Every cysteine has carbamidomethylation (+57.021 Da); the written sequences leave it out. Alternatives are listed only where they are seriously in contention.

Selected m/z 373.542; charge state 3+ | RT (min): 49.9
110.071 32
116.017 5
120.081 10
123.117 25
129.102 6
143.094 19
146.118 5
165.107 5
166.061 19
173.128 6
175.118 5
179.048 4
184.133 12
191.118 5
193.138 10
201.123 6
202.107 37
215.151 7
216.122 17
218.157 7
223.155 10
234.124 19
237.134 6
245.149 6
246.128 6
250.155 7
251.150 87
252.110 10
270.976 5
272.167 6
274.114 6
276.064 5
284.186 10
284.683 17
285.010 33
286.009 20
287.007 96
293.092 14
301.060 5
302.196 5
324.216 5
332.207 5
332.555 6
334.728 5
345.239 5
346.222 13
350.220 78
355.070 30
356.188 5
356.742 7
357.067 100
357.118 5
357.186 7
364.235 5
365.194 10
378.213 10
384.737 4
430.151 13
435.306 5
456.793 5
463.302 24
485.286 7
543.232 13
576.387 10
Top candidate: IHVLILHNC
How sure: very strong, 99%
Chemical formula: C50H83N15O12S
Monoisotopic mass: 1117.6066 Da
Share of listed intensity explained: 32%
Cleavages seen: 7 of 8
Protein: Titin (Ttn, A2ASS6)
Cleavage: one end was not made by the enzyme
Fragment ions: 110.07 is H immonium, 179.05 is y_1, 223.16 is a_2, 251.15 is b_2, 276.06 is y_2-NH3, 293.09 is y_2, 332.21 is b_3-H2O, 345.24 is b_6²⁺, 350.22 is b_3, 364.24 is ILH internal, 365.19 is LHN internal, 430.15 is y_3, 435.31 is a_4, 463.30 is b_4, 543.23 is y_4, 576.39 is b_5

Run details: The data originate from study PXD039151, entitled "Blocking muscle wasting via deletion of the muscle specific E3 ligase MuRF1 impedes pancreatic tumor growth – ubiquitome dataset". Organism(s): Mus musculus. Recorded for this sample: material: tibialis anterior muscle (pooled); extract: diGly (K-ε-GG) ubiquitin remnant peptide enrichment. Protein cleavage by trypsin. Spectra from Orbitrap Fusion Lumos, fragmentation method HCD.